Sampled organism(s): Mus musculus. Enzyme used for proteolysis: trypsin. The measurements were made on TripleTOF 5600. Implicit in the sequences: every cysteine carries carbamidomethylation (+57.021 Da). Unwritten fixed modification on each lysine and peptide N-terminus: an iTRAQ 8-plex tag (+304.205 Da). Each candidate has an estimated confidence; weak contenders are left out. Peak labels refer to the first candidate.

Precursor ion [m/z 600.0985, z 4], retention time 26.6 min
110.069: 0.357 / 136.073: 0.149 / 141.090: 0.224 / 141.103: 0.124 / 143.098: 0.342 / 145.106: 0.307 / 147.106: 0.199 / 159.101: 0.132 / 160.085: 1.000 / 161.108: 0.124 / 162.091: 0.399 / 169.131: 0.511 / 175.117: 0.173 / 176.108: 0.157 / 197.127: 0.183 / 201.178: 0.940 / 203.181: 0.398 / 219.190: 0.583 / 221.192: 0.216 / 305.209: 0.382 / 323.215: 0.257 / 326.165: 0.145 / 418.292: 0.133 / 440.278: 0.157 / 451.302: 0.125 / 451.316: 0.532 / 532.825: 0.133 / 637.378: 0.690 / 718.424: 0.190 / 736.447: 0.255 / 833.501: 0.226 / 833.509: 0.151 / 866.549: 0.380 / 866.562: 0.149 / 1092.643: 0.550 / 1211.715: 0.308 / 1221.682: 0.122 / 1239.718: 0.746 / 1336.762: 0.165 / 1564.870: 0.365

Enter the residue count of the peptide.
Number of residues: 13.

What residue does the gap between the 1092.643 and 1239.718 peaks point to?
Spacing 147.075 -> phenylalanine (F), residue mass 147.068.

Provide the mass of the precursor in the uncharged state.
2396.365 Da, from (m/z − 1.00728) × 4.

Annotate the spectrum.
m/z 451.316: y1
m/z 637.378: y3
m/z 736.447: y4
m/z 833.501: y5
m/z 866.562: b2
m/z 1092.643: b4
m/z 1239.718: b5
m/z 1336.762: b6
m/z 718.424: b7 2+
m/z 1564.870: b8
m/z 1211.715: a5
m/z 305.209: tag ion

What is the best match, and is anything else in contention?
1. KEPEFPVEPVGEK (prob. 99%)

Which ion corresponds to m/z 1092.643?
The peak at m/z 1092.643 is the ion b4, which here means the first 4 residues (KEPE), charge 1+.

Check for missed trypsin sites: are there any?
1, namely after K1.